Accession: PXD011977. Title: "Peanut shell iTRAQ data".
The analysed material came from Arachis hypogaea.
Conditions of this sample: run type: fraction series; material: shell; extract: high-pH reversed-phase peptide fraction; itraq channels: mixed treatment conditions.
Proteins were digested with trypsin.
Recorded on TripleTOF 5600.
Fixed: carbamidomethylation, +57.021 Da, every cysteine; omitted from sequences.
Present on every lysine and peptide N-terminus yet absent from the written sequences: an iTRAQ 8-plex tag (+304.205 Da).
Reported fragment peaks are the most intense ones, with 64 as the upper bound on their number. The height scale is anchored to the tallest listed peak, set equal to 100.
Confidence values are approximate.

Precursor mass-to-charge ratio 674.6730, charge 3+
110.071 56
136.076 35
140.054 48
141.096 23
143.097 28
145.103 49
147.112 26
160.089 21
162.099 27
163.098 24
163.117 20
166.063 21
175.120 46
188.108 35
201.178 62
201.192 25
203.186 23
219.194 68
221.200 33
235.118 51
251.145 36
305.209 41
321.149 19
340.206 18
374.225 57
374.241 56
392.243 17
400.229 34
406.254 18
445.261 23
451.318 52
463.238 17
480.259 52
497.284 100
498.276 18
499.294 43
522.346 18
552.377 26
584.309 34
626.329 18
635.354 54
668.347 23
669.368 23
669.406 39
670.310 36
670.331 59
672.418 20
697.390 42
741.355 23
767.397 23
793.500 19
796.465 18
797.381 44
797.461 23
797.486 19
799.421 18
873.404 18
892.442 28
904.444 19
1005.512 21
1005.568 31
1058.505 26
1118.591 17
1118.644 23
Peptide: SYDPHLIQEPTVYR (confident, 99%)
Modifications: only the fixed ones
Theoretical neutral mass: 2021.0525 Da
Precursor error: -27.3 ppm
Bonds covered: 8 of 13
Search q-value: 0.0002
Fragment matches:
110.071 56 Imm-H
136.076 35 Imm-Y
140.054 48 ?
141.096 23 ?
143.097 28 ?
145.103 49 ?
147.112 26 ?
160.089 21 ?
162.099 27 ?
163.098 24 ?
163.117 20 ?
166.063 21 ?
175.120 46 y1
188.108 35 ?
201.178 62 ?
201.192 25 ?
203.186 23 ?
219.194 68 ?
221.200 33 ?
235.118 51 ?
251.145 36 ?
305.209 41 intact tag
321.149 19 y2-NH3
340.206 18 ?
374.225 57 ?
374.241 56 ?
392.243 17 b1
400.229 34 ?
406.254 18 ?
445.261 23 ?
451.318 52 ?
463.238 17 ?
480.259 52 ?
497.284 100 ?
498.276 18 ?
499.294 43 ?
522.346 18 ?
552.377 26 ?
584.309 34 ?
626.329 18 ?
635.354 54 y5
668.347 23 y11-NH3^2
669.368 23 ?
669.406 39 ?
670.310 36 ?
670.331 59 b3
672.418 20 ?
697.390 42 ?
741.355 23 ?
767.397 23 b4
793.500 19 ?
796.465 18 ?
797.381 44 ?
797.461 23 ?
797.486 19 ?
799.421 18 ?
873.404 18 ?
892.442 28 y7
904.444 19 b5
1005.512 21 y8
1005.568 31 ?
1058.505 26 ?
1118.591 17 ?
1118.644 23 y9